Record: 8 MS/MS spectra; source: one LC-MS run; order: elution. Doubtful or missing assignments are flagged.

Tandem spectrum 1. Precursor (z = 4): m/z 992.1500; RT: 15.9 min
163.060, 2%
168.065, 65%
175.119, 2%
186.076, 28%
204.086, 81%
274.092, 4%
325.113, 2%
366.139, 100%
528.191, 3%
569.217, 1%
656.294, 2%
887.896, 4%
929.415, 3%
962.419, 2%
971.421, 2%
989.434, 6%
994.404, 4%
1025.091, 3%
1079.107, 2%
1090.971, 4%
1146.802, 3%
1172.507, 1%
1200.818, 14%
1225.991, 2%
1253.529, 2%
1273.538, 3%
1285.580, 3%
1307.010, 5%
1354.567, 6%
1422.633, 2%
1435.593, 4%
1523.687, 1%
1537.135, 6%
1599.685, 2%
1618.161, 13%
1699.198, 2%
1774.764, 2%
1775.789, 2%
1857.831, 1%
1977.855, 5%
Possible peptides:
#1 NHTHGAC[Carbamidomethyl]LVEC[Carbamidomethyl]PSHR carrying about 2191 Da of N-glycan of unsettled composition, good
Peaks accounted for:
163.060, 2% unknown
168.065, 65% HexNAc-2H2O oxonium
175.119, 2% y1
186.076, 28% HexNAc-H2O oxonium
204.086, 81% HexNAc oxonium
274.092, 4% unknown
325.113, 2% unknown
366.139, 100% HexHexNAc oxonium
528.191, 3% Hex2HexNAc oxonium
569.217, 1% unknown
656.294, 2% y5
887.896, 4% Y0^2+
929.415, 3% unknown
962.419, 2% unknown
971.421, 2% unknown
989.434, 6% Y1^2+
994.404, 4% unknown
1025.091, 3% unknown
1079.107, 2% unknown
1090.971, 4% Y2^2+
1146.802, 3% unknown
1172.507, 1% unknown
1200.818, 14% unknown
1225.991, 2% unknown
1253.529, 2% unknown
1273.538, 3% unknown
1285.580, 3% y11
1307.010, 5% unknown
1354.567, 6% unknown
1422.633, 2% y12
1435.593, 4% unknown
1523.687, 1% y13
1537.135, 6% unknown
1599.685, 2% unknown
1618.161, 13% unknown
1699.198, 2% unknown
1774.764, 2% unknown
1775.789, 2% unknown
1857.831, 1% unknown
1977.855, 5% Y1

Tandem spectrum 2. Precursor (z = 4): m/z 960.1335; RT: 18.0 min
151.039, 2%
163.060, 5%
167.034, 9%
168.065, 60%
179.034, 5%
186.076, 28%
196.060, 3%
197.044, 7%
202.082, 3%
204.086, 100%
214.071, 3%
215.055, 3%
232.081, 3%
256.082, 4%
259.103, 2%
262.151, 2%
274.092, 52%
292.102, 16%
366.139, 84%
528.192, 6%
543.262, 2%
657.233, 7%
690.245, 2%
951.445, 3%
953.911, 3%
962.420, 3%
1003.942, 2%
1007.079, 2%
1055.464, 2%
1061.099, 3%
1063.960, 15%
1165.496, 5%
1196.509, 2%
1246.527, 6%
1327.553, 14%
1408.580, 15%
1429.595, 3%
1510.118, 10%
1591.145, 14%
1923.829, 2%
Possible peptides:
#1 NSGLYTC[Carbamidomethyl]QAN[Glycan:HexNAc4Hex5NeuAc1]NSASGHSR, good
Peaks accounted for:
151.039, 2% unknown
163.060, 5% unknown
167.034, 9% unknown
168.065, 60% HexNAc-2H2O oxonium
179.034, 5% unknown
186.076, 28% HexNAc-H2O oxonium
196.060, 3% unknown
197.044, 7% unknown
202.082, 3% b2
204.086, 100% HexNAc oxonium
214.071, 3% unknown
215.055, 3% unknown
232.081, 3% unknown
256.082, 4% unknown
259.103, 2% b3
262.151, 2% y2
274.092, 52% NeuAc-H2O oxonium
292.102, 16% NeuAc oxonium
366.139, 84% HexHexNAc oxonium
528.192, 6% Hex2HexNAc oxonium
543.262, 2% y5
657.233, 7% HexHexNAcNeuAc oxonium
690.245, 2% unknown
951.445, 3% unknown
953.911, 3% unknown
962.420, 3% Y0^2+
1003.942, 2% unknown
1007.079, 2% unknown
1055.464, 2% unknown
1061.099, 3% unknown
1063.960, 15% Y1^2+
1165.496, 5% Y2^2+
1196.509, 2% unknown
1246.527, 6% Y3^2+
1327.553, 14% Y4^2+
1408.580, 15% Y5^2+
1429.595, 3% unknown
1510.118, 10% unknown
1591.145, 14% unknown
1923.829, 2% Y0

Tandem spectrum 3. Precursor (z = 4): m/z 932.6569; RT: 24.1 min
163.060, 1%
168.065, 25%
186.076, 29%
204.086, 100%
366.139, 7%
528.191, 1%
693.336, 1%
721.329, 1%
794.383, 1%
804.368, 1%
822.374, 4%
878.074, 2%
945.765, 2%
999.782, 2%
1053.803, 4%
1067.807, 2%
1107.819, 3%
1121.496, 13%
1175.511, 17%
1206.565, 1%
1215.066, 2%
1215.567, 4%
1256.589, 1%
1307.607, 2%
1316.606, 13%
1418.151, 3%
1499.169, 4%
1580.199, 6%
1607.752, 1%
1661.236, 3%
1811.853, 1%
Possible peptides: none found

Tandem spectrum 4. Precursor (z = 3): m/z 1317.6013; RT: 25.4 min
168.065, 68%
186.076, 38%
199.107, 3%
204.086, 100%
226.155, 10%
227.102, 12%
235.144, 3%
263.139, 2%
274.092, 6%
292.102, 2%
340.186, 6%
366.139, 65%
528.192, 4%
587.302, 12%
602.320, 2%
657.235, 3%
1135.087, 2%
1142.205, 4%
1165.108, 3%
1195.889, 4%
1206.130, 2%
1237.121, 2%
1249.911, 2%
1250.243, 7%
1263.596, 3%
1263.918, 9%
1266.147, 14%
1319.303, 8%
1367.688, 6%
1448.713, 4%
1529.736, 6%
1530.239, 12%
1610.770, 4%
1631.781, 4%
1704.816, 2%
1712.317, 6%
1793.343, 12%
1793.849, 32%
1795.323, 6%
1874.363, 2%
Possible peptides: not identified

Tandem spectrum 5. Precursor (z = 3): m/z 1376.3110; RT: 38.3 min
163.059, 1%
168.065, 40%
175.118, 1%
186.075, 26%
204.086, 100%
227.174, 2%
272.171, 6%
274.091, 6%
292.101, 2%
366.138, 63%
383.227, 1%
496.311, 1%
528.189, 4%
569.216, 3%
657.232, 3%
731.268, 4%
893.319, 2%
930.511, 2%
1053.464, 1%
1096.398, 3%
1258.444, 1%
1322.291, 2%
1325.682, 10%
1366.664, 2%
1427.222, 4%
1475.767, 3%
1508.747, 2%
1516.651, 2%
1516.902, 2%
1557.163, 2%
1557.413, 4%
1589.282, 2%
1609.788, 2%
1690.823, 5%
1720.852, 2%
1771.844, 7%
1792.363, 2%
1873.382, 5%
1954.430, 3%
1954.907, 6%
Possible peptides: none found

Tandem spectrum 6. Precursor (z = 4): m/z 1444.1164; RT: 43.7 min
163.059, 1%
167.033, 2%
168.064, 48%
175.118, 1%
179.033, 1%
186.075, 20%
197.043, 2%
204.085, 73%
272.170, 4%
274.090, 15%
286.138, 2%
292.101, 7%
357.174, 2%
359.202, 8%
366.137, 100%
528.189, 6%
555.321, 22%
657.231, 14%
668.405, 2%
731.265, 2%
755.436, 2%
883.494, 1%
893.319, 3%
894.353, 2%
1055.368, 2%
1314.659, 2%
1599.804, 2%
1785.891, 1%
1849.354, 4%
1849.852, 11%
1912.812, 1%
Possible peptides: none found

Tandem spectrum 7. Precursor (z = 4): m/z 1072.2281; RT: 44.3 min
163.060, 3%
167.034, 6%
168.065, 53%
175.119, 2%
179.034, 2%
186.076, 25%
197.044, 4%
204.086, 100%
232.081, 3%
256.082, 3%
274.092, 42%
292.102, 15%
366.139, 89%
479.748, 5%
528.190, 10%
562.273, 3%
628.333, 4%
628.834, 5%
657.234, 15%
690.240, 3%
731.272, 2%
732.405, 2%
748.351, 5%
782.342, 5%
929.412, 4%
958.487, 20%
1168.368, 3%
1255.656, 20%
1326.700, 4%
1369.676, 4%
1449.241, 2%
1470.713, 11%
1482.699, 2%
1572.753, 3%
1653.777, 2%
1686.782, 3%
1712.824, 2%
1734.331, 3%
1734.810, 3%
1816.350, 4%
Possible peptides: not identified

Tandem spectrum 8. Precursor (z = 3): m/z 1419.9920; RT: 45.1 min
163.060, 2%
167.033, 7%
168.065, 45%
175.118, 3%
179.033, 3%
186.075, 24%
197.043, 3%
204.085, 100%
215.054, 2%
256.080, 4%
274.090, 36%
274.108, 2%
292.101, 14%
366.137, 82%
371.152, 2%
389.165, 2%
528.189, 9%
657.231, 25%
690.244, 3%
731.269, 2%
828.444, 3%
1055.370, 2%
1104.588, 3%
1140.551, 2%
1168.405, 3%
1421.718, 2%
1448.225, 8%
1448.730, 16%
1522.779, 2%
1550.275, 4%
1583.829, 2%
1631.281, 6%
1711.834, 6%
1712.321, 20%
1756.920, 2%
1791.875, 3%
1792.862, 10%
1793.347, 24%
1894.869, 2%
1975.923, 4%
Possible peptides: no reliable match

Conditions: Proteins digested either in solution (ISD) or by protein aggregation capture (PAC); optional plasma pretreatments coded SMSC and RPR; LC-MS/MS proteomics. Proteolytic enzyme: trypsin. Which fragmentation method? HCD.